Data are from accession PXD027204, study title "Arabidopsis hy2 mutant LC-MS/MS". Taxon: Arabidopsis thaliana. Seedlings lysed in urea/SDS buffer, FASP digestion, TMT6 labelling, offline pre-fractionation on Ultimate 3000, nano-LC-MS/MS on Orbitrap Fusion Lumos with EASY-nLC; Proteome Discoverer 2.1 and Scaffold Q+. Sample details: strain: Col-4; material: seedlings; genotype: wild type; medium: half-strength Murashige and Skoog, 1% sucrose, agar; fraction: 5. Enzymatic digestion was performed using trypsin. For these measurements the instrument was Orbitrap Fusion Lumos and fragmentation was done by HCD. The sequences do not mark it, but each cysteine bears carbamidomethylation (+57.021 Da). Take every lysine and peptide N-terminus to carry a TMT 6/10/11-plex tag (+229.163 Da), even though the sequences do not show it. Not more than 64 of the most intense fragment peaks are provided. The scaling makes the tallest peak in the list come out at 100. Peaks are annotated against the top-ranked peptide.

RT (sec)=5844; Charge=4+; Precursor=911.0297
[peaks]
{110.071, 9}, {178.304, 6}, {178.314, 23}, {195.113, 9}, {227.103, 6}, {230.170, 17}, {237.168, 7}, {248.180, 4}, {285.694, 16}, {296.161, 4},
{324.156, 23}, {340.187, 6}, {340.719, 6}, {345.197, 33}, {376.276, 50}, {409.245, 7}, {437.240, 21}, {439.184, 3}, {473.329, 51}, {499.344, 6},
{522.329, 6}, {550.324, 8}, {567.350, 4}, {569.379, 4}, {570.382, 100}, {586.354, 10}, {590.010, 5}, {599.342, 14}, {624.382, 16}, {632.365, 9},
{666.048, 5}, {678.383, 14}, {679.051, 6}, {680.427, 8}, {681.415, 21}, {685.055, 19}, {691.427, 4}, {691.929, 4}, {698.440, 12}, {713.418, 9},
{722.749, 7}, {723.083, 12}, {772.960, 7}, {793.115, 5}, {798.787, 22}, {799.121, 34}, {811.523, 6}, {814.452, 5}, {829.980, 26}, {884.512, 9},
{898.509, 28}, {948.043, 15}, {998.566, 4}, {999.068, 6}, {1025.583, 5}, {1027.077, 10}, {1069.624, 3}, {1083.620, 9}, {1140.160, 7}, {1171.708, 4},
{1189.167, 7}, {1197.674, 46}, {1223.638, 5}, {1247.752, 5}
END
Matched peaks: 110.071 = Imm-H | 195.113 = int(PP) | 227.103 = int(PE) | 230.170 = tag ion | 237.168 = y2^2 | 285.694 = y3^2 | 324.156 = int(PPE) | 340.187 = int(PEL) | 345.197 = b1 | 376.276 = y1 | 437.240 = int(PPEL) | 439.184 = int(DPPE) | 473.329 = y2 | 550.324 = int(PPELI) | 570.382 = y3 | 586.354 = b7^2 | 599.342 = b12^3 | 624.382 = y9^2 | 632.365 = b13^3 | 666.048 = b14^3 | 678.383 = int(PPELIQ) | 680.427 = y4-18 | 681.415 = y4-17 | 685.055 = b15^3 | 691.427 = b9^2 | 691.929 = b9^2 iso1 | 698.440 = y4 | 722.749 = b16^3 | 723.083 = b16^3 iso1 | 772.960 = b10^2 | 798.787 = b18^3 | 799.121 = b18^3 iso1 | 811.523 = y5 | 814.452 = b6 | 829.980 = b11^2 | 898.509 = b12^2 | 948.043 = b13^2 | 998.566 = b14^2 | 999.068 = b14^2 iso1 | 1027.077 = b15^2 | 1083.620 = b16^2 | 1140.160 = b17^2 | 1171.708 = b7 | 1189.167 = b18-17^2 | 1197.674 = b18^2 | 1247.752 = y9
Proposed peptides:
#1 N[+0.9840]GIAVEKPIYNHVTGLLDPPELIQPPK, 0.99
Modifications: deamidation on N1; Error: +1.3 ppm; Bonds covered: 18 of 26; Organism: Arabidopsis thaliana; Residues whose order the peaks leave open: G2-E6, P8-I9, P19-L22